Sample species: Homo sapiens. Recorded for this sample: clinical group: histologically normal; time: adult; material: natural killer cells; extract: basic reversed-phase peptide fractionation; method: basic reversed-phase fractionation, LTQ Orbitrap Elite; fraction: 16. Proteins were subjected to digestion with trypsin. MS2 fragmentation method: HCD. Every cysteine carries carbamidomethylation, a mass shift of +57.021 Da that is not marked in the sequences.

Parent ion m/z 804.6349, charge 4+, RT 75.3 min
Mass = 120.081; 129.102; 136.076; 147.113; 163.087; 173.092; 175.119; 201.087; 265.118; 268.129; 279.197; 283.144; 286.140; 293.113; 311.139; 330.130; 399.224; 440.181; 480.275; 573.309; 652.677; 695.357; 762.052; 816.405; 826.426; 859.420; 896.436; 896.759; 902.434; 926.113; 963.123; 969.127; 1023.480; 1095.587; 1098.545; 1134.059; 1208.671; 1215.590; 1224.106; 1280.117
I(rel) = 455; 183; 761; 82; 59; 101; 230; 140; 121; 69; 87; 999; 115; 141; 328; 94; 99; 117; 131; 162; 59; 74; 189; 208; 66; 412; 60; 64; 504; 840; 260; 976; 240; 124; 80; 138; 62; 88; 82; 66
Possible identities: {"FYEAEEYAEEFRTYLEGECLELLRR": "99%"}
Mods: only the fixed ones
Formula: C144H211N35O47S
Calculated monoisotopic mass: 3214.4917 Da
Mass error: +5.8 ppm
Protein: HLA class I histocompatibility antigen, alpha chain F (HLA-F, P30511)
Residues: 167-191
Organism: Homo sapiens
Measured neutral mass: 3214.510 Da
Order taken from the database: A8-E9, E10-R12, T13-E16, G17-E18, C19-E21, L22-R24
Annotated peaks: 120.081 -> imm F, 136.076 -> imm Y, 173.092 -> EA-CO internal, 175.119 -> y1, 201.087 -> EA internal, 265.118 -> TY internal, 279.197 -> y4++, 283.144 -> a2, 293.113 -> YE internal, 311.139 -> b2, 330.130 -> EAE internal, 440.181 -> b3, 480.275 -> y7++, 573.309 -> y9++, 695.357 -> y16+++, 762.052 -> y18+++, 816.405 -> y19+++, 826.426 -> y13++, 859.420 -> y20+++, 902.434 -> y21+++, 926.113 -> y22+++, 969.127 -> y23+++, 1023.480 -> y24+++, 1098.545 -> y17-NH3++, 1134.059 -> y18-NH3++, 1215.590 -> y19-NH3++, 1224.106 -> y19++, 1280.117 -> y20-NH3++